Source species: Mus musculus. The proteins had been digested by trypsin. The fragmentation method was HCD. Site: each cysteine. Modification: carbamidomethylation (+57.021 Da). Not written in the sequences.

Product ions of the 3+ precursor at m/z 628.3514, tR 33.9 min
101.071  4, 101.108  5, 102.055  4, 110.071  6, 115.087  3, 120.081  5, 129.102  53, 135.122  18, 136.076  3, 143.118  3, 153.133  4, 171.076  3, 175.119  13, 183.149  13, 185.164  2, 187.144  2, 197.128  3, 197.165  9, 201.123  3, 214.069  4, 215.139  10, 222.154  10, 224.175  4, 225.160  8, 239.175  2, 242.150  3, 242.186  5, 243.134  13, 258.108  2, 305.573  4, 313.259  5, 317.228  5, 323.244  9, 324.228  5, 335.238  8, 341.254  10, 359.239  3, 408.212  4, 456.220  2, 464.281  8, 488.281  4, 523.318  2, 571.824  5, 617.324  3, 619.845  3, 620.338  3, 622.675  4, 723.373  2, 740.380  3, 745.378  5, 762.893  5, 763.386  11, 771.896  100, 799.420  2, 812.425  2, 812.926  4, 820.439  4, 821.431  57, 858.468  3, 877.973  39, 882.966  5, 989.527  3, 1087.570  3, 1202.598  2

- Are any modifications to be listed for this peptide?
  None to report.

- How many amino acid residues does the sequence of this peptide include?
  Residues: 16.

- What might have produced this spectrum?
  KLVPSRDQTLQEELAR
Estimated probability: 99%

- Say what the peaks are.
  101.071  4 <Q immonium>, 101.108  5 <a1>, 102.055  4 <E immonium>, 110.071  6 <unknown>, 115.087  3 <unknown>, 120.081  5 <unknown>, 129.102  53 <unknown>, 135.122  18 <unknown>, 136.076  3 <unknown>, 143.118  3 <unknown>, 153.133  4 <unknown>, 171.076  3 <unknown>, 175.119  13 <y1>, 183.149  13 <unknown>, 185.164  2 <unknown>, 187.144  2 <int TL-CO>, 197.128  3 <int VP>, 197.165  9 <unknown>, 201.123  3 <unknown>, 214.069  4 <unknown>, 215.139  10 <int TL>, 222.154  10 <unknown>, 224.175  4 <b2-H2O>, 225.160  8 <b2-NH3>, 239.175  2 <unknown>, 242.150  3 <int LQ>, 242.186  5 <b2>, 243.134  13 <int EL>, 258.108  2 <int QE>, 305.573  4 <unknown>, 313.259  5 <a3>, 317.228  5 <unknown>, 323.244  9 <b3-H2O>, 324.228  5 <b3-NH3>, 335.238  8 <unknown>, 341.254  10 <b3>, 359.239  3 <y3>, 408.212  4 <unknown>, 456.220  2 <int PSRD>, 464.281  8 <unknown>, 488.281  4 <y4>, 523.318  2 <unknown>, 571.824  5 <unknown>, 617.324  3 <y5>, 619.845  3 <unknown>, 620.338  3 <unknown>, 622.675  4 <p-NH3+++>, 723.373  2 <y12++>, 740.380  3 <unknown>, 745.378  5 <y6>, 762.893  5 <unknown>, 763.386  11 <y13-NH3++>, 771.896  100 <y13++>, 799.420  2 <unknown>, 812.425  2 <y14-H2O++>, 812.926  4 <y14-H2O++ 13C>, 820.439  4 <unknown>, 821.431  57 <y14++>, 858.468  3 <y7>, 877.973  39 <y15++>, 882.966  5 <unknown>, 989.527  3 <unknown>, 1087.570  3 <y9>, 1202.598  2 <y10>

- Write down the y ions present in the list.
  y1, y3, y4, y5, y6, y7, y9, y10, y12, y13, y14 and y15.

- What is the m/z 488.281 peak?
  m/z 488.281 is assigned as y4, that is, the last 4 residues (ELAR), charge 1+.